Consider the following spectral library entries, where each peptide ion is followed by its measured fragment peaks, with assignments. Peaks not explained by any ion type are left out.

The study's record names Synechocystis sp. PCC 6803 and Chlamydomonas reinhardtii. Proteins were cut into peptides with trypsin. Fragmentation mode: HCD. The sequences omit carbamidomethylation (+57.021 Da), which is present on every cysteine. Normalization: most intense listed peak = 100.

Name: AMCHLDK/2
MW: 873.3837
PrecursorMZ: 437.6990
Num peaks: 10
130.086 46 y1-17
133.043 56 imm. C(cam)
175.090 100 a2
262.139 32 y2
402.181 51 y6^2
411.178 27 internal CHL
429.137 25 internal MCH
512.282 42 y4
672.313 87 y5
803.359 34 y6
Assignment confidence: 98%

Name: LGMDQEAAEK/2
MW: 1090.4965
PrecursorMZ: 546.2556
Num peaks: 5
147.113 18 y1
418.228 17 y4
790.356 46 y7
921.399 23 y8
978.416 100 y9
Assignment confidence: 99%

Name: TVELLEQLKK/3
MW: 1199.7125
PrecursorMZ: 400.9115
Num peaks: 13
129.102 20 y1-18
130.086 8 y1-17
173.128 100 a2
201.124 13 b2
215.139 28 internal EL-28
243.133 19 internal EL
275.209 17 y2
388.291 11 y3
491.800 15 y8-18^2
499.327 8 y4-17
516.349 12 y4
645.391 25 y5
758.477 11 y6
Assignment confidence: 99%